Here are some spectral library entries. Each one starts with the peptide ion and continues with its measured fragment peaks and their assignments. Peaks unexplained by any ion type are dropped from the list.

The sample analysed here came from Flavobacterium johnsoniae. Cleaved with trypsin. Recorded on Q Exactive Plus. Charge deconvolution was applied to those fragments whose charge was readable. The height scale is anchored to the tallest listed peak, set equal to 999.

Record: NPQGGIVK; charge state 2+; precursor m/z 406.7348
• mass=70.07, height=511 <immonium P>
• mass=72.08, height=328 <immonium V>
• mass=84.04, height=54 <immonium Q-NH3>
• mass=84.08, height=178 <immonium K-NH3>
• mass=86.10, height=132 <immonium L/I>
• mass=87.06, height=167 <a1>
• mass=101.07, height=136 <immonium Q>
• mass=129.10, height=333 <y1-H2O>
• mass=130.09, height=233 <y1-NH3>
• mass=147.11, height=593 <y1>
• mass=184.11, height=78 <a2>
• mass=195.08, height=138 <b2-NH3>
• mass=198.12, height=17 <int PQ-CO>
• mass=212.10, height=32 <b2>
• mass=226.12, height=95 <int PQ>
• mass=228.13, height=44 <int GGI>
• mass=246.18, height=196 <y2>
• mass=323.13, height=34 <b3-NH3>
• mass=327.20, height=42 <int GGIV>
• mass=340.16, height=71 <b3>
• mass=416.28, height=53 <y4>
• mass=437.18, height=20 <b5-NH3>
• mass=453.25, height=78 <int PQGGI>
• mass=473.31, height=488 <y5>
• mass=567.29, height=21 <b6>
• mass=584.34, height=363 <y6-NH3>
• mass=601.37, height=174 <y6>
• mass=681.39, height=149 <y7-NH3>
• mass=698.42, height=999 <y7>
Confidence: 0.99

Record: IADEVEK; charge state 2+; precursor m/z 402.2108
• mass=72.08, height=86 <immonium V>
• mass=84.05, height=60 <immonium E-H2O>
• mass=84.08, height=89 <immonium K-NH3>
• mass=86.10, height=999 <immonium L/I>
• mass=88.04, height=15 <immonium D>
• mass=102.06, height=26 <immonium E>
• mass=129.10, height=161 <y1-H2O>
• mass=130.09, height=50 <y1-NH3>
• mass=147.11, height=104 <y1>
• mass=157.13, height=91 <a2>
• mass=185.13, height=41 <b2>
• mass=245.08, height=21 <int DE>
• mass=258.14, height=19 <y2-H2O>
• mass=276.16, height=47 <y2>
• mass=316.11, height=14 <int ADE>
• mass=344.15, height=30 <int DEV>
• mass=375.22, height=34 <y3>
• mass=504.27, height=16 <y4>
• mass=619.29, height=100 <y5>
• mass=690.33, height=140 <y6>
Confidence: 0.99

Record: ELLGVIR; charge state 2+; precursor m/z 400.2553
• mass=72.08, height=76 <immonium V>
• mass=84.05, height=24 <immonium E-H2O>
• mass=86.10, height=999 <immonium L/I>
• mass=102.06, height=26 <a1>
• mass=143.12, height=149 <int LG-CO>
• mass=158.09, height=17 <y1-NH3>
• mass=171.11, height=35 <int LG>
• mass=175.12, height=121 <y1>
• mass=215.14, height=258 <a2>
• mass=225.12, height=31 <b2-H2O>
• mass=243.13, height=65 <b2>
• mass=288.20, height=141 <y2>
• mass=338.21, height=53 <b3-H2O>
• mass=387.27, height=55 <y3>
• mass=395.23, height=18 <b4-H2O>
• mass=444.29, height=639 <y4>
• mass=557.38, height=410 <y5>
• mass=670.46, height=18 <y6>
Confidence: 0.99

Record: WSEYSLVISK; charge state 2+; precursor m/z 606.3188
• mass=84.04, height=90 <immonium E-H2O>
• mass=84.08, height=216 <immonium K-NH3>
• mass=86.10, height=999 <immonium L/I>
• mass=102.06, height=95 <immonium E>
• mass=129.10, height=291 <y1-H2O>
• mass=130.09, height=98 <y1-NH3>
• mass=136.08, height=320 <immonium Y>
• mass=147.11, height=164 <y1>
• mass=159.09, height=757 <immonium W>
• mass=234.14, height=161 <y2>
• mass=274.12, height=37 <b2>
• mass=347.23, height=159 <y3>
• mass=385.15, height=31 <b3-H2O>
• mass=446.30, height=31 <y4>
• mass=646.41, height=91 <y6>
• mass=809.47, height=91 <y7>
• mass=938.51, height=138 <y8>
• mass=1025.56, height=155 <y9>
Confidence: 0.99

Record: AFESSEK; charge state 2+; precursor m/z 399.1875
• mass=60.05, height=26 <immonium S>
• mass=84.05, height=26 <immonium E-H2O>
• mass=84.08, height=270 <immonium K-NH3>
• mass=101.11, height=38 <immonium K>
• mass=102.06, height=63 <immonium E>
• mass=120.08, height=943 <immonium F>
• mass=129.10, height=563 <y1-H2O>
• mass=130.09, height=138 <y1-NH3>
• mass=147.11, height=353 <y1>
• mass=191.12, height=999 <a2>
• mass=219.11, height=157 <b2>
• mass=258.14, height=63 <y2-H2O>
• mass=276.16, height=69 <y2>
• mass=363.19, height=90 <y3>
• mass=363.67, height=54 <y6++>
• mass=450.22, height=247 <y4>
• mass=561.25, height=172 <y5-H2O>
• mass=579.26, height=522 <y5>
• mass=726.33, height=102 <y6>
Confidence: 0.99